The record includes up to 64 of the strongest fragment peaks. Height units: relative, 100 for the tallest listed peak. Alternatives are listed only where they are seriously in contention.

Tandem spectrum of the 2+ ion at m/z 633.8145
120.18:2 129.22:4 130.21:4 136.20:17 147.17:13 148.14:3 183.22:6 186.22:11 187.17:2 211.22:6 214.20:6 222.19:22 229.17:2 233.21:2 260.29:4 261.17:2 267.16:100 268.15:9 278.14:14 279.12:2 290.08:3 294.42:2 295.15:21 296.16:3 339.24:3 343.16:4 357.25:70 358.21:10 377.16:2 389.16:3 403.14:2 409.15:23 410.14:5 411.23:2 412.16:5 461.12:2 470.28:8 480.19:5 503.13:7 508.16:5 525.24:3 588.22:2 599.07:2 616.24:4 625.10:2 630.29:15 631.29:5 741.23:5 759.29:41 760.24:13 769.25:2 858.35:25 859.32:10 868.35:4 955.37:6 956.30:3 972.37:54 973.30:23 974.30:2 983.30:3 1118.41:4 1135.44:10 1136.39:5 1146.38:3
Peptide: MYNVEC[+57.0215]IPIK
Confidence: 99%
Alternatives: n/a
Molecular formula: C56H91N13O16S2
Mass error: -0.3 ppm
Explained intensity: 76%
Cleavages seen: 9 of 9
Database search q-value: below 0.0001
Protein match: SOSS complex subunit B homolog (CG5181, Q9VM17)
Order taken from the database: none
Ion assignments: 147.17 y1, 260.29 y2, 357.25 y3, 470.28 y4, 630.29 y5, 759.29 y6, 858.35 y7, 972.37 y8, 1135.44 y9, 295.15 b2, 409.15 b3, 508.16 b4, 339.24 y3-H2O, 741.23 y6-H2O, 955.37 y8-NH3, 1118.41 y9-NH3, 267.16 a2, 480.19 a4, 769.25 a6, 136.20 imm. Y, 358.21 y3 isotope, 410.14 b3 isotope, 631.29 y5 isotope, 760.24 y6 isotope, 859.32 y7 isotope, 956.30 y8-NH3 isotope, 973.30 y8 isotope, 1136.39 y9 isotope

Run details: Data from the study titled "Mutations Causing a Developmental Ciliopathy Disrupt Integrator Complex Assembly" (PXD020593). Species in the dataset: Drosophila melanogaster and Homo sapiens. The study identifies INTS13 germline variants in families with an oral-facial-digital ciliopathy and tests how they affect Integrator complex assembly. These runs are affinity pull-downs from nuclear extracts of S2 cells expressing tagged wild-type INTS13, the two patient-derived INTS13 variants, or INTS15, compared with control pull-downs, to identify co-purifying Integrator subunits. Experimental condition: strain: S2. Proteins were digested with trypsin. Note that the instrument was Orbitrap Fusion. Fragment m/z values are accurate only to about 0.5.